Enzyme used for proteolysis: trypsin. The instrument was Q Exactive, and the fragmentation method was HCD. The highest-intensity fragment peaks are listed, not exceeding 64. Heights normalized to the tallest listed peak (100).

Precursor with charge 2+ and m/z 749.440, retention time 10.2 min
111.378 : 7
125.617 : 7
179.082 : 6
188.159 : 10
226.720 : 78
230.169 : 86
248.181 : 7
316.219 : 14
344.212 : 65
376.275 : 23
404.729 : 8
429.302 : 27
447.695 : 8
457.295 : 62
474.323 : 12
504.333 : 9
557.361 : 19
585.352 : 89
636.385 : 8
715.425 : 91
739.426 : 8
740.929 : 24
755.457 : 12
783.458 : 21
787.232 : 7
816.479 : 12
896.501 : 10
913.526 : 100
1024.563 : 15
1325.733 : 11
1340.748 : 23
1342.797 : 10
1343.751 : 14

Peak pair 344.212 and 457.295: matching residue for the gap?
gap=113.083; residue=leucine or isoleucine (L/I); residue mass=113.084

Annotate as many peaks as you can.
913.526 [y6], 715.425 [y4], 585.352 [b3], 230.169 [whole tag], 344.212 [b1], 457.295 [b2], 429.302 [a2], 740.929 [p-NH3²⁺], 376.275 [y1], 783.458 [b5], 557.361 [a3], 1024.563 [y7-NH3], 316.219 [a1], 755.457 [a5], 816.479 [y5], 896.501 [y6-NH3], 504.333 [y2]

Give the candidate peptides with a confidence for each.
[+229.1629]-NLQPTPNQK[+229.1629]
Reliability: 0.99
Other candidates: none close

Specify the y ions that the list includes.
y1, y2, y4, y5 and y6.

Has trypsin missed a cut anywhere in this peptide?
None present.

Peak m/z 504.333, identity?
m/z 504.333 is assigned as y2, that is, the last 2 residues (QK), charge 1+.